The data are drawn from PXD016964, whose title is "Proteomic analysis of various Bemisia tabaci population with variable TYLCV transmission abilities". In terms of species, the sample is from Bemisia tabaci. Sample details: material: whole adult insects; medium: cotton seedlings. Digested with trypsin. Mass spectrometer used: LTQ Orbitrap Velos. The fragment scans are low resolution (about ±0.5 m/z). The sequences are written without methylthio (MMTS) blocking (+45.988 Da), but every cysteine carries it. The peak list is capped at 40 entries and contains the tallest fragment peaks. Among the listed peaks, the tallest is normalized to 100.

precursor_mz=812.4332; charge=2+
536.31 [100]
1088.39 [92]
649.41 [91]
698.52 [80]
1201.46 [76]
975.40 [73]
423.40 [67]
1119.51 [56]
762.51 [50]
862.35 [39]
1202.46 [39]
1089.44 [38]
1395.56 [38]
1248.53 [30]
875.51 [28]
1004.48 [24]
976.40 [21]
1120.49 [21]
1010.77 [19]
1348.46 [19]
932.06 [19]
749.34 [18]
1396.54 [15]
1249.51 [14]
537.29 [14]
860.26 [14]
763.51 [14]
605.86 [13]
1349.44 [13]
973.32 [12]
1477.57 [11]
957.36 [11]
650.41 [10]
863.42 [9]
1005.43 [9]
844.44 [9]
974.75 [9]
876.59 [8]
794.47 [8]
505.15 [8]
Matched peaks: 536.31 y4, 1088.39 b9, 649.41 y5, 698.52 y11²⁺, 1201.46 b10, 975.40 b8, 423.40 y3, 1119.51 y9, 762.51 y6, 862.35 b7, 1202.46 b10 iso1, 1089.44 b9 iso1, 1395.56 y11, 1248.53 y10, 875.51 y7, 1004.48 y8, 976.40 b8 iso1, 1120.49 y9 iso1, 1348.46 b11, 749.34 b6, 1396.54 y11 iso1, 1249.51 y10 iso1, 537.29 y4 iso1, 763.51 y6 iso1, 1349.44 b11 iso1, 1477.57 b12, 957.36 b8-H2O, 650.41 y5 iso1, 863.42 b7 iso1, 1005.43 y8 iso1, 844.44 b7-H2O, 876.59 y7 iso1, 505.15 b4
Sequence: DIFEDELIILFEK, 0.99
Mods: none
Elemental formula: C77H118N14O24
Calculated monoisotopic mass: 1622.8443 Da
Mass error: +4.6 ppm
Share of listed intensity explained: 92%
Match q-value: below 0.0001
Source protein: RRM domain-containing protein (BEMITA_LOCUS1652, A0A9P0EYD6)
Protein positions: 177-189
Protein's organism: Bemisia tabaci
Order not fixed by the main ion series: D1-I2